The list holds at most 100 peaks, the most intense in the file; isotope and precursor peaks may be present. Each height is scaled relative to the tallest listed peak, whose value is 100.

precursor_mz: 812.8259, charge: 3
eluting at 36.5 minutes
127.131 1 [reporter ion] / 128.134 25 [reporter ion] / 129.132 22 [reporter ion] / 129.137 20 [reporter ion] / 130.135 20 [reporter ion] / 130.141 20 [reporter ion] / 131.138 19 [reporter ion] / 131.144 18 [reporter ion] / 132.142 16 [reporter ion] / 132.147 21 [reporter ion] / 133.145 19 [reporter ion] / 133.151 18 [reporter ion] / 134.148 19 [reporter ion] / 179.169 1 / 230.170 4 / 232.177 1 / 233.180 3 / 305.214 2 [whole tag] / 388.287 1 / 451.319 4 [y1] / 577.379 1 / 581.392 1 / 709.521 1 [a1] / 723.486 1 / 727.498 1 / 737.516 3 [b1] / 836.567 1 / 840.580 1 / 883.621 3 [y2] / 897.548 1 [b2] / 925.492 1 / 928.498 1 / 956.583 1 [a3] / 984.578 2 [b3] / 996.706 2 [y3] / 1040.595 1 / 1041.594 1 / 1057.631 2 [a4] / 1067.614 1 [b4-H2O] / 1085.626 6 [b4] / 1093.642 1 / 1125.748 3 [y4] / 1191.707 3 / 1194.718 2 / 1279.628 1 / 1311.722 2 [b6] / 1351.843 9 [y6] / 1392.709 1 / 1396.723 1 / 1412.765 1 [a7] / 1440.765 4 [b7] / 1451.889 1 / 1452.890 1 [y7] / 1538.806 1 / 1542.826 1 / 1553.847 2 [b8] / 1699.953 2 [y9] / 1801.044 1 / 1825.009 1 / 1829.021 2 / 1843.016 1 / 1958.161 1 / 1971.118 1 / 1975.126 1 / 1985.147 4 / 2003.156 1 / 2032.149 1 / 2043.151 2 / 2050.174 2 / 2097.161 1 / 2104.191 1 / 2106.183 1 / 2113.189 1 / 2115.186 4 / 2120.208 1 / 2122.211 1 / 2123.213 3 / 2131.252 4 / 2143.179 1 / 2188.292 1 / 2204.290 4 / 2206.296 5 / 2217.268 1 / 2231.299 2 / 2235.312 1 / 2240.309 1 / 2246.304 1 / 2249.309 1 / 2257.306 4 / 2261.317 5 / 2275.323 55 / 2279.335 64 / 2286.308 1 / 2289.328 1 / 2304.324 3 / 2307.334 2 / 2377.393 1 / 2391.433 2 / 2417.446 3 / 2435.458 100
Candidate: [TMTpro]-K[TMTpro]C[Carbamidomethyl]STPEEIK[TMTpro]K[TMTpro]
Confidence in the match: 90%
Molecular formula: C83[13C]28H190N18[15N]8O30S
Calculated mass: 2435.4564 Da
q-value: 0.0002

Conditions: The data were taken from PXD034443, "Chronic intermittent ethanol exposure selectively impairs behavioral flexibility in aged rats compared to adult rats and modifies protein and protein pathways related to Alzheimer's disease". Sampled organism(s): Rattus norvegicus. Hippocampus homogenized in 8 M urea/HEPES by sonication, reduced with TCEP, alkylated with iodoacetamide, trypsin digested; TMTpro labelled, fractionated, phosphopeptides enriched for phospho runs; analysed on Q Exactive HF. Sample details: material: hippocampus; time: aged (70 weeks old at start); tmt mix: ethanol gavage and water gavage rats; fraction: 11. Protease for the digest: trypsin. Analysis was carried out on Q Exactive HF.